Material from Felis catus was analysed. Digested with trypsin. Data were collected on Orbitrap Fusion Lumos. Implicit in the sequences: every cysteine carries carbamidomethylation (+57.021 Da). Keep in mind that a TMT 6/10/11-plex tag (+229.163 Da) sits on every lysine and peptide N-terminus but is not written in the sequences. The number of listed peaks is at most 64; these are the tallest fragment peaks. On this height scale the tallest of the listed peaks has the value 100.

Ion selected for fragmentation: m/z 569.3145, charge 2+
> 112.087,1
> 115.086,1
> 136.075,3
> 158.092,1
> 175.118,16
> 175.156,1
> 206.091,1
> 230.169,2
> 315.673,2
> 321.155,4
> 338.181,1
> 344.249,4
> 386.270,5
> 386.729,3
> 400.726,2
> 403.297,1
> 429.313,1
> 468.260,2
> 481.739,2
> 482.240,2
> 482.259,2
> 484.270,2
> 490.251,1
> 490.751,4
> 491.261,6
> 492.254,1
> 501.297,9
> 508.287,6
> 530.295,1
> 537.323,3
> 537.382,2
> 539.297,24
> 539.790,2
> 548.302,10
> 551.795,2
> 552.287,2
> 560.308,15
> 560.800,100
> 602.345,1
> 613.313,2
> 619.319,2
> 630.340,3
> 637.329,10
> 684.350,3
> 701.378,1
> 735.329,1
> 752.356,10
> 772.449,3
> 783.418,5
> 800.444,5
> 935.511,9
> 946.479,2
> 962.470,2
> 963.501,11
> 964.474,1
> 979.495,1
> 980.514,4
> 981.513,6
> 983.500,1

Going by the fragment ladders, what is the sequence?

Precursor m/z 569.3145 at 2+ works out to 1136.614 Da neutral mass.

y ladder (C-terminus first), start = water + proton (19.018):
y1 175.118: +156.100 = R
y2 338.181: +163.063 = Y
y4 508.287: +170.106 = maybe A + V, or G + L/I; order not shown
y5 637.329: +129.042 = E
y6 752.356: +115.027 = D
Going from the last y ion to the whole peptide (MH+): 385.27 = R with the terminal +229.16

b series, reading in from the N-terminus, initial value a proton (1.007):
b1 386.270: +385.263 = R with the terminal +229.16
b2 501.297: +115.027 = D
b3 630.340: +129.043 = E
b4 701.378: +71.038 = A
b5 800.444: +99.066 = V
b6 963.501: +163.057 = Y
Step from the final b ion to the whole peptide (MH+ - H2O): 156.11 = R

Match = RDEAVYR, mass (calc.) = 1136.614 Da.

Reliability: 99%
Assigned peaks:
112.09: imm. R-NH3
136.08: imm. Y
158.09: y1-NH3
175.12: y1
230.17: intact tag
321.16: y2-NH3
338.18: y2
386.27: b1
400.73: b5²⁺
482.26: b6²⁺
484.27: b2-NH3
491.26: y4-NH3
501.30: b2
508.29: y4
560.31: parent-H2O²⁺
560.80: parent-NH3²⁺
602.35: a3
613.31: b3-NH3
619.32: y5-H2O
630.34: b3
637.33: y5
684.35: b4-NH3
701.38: b4
735.33: y6-NH3
752.36: y6
772.45: a5
783.42: b5-NH3
800.44: b5
935.51: a6
946.48: b6-NH3
963.50: b6